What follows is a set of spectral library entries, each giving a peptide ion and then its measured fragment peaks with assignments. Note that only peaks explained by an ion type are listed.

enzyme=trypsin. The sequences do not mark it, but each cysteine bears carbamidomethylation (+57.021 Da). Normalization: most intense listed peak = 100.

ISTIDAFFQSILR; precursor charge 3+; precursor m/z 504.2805
1096.59: 2 <y9>, 763.44: 17 <y6>, 616.37: 24 <y5>, 599.35: 6 <y5-NH3>,
598.37: 2 <y5-H2O>, 488.32: 37 <y4>, 401.29: 2 <y3>, 363.17: 2 <int. FQS>,
334.14: 2 <int. DAF>, 300.15: 2 <int. IDA>, 299.69: 6 <y5-H2O++>, 288.20: 3 <y2>,
271.18: 5 <y2-NH3>, 215.14: 3 <int. TI>, 201.12: 4 <b2>, 189.09: 2 <int. ST>,
187.14: 5 <int. TI-CO>, 187.07: 2 <int. DA>, 175.12: 15 <y1>, 173.13: 2 <a2>,
120.08: 100 <imm(F)>
Assignment confidence: 0.99

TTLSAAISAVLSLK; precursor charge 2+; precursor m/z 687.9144
1172.72: 30 <y12>, 1059.64: 100 <y11>, 972.61: 50 <y10>, 901.57: 70 <y9>,
830.53: 56 <y8>, 717.45: 68 <y7>, 630.42: 18 <y6>, 559.38: 15 <y5>,
527.28: 3 <b6-H2O>, 474.25: 3 <b5>, 460.31: 27 <y4>, 385.21: 6 <b4-H2O>,
371.23: 2 <int. ISAV>, 347.23: 22 <y3>, 343.20: 10 <int. LSAA>, 298.18: 52 <b3-H2O>,
272.16: 2 <int. LSA>, 260.20: 4 <y2>, 254.15: 17 <int. LSA-H2O>, 243.17: 2 <y2-NH3>,
203.10: 49 <b2>, 201.12: 20 <int. LS>, 185.09: 49 <b2-H2O>, 183.11: 2 <int. LS-H2O>,
175.11: 41 <a2>, 173.13: 5 <int. LS-CO>, 159.08: 6 <int. SA>, 147.11: 12 <y1>,
130.09: 29 <y1-NH3>
Assignment confidence: 0.99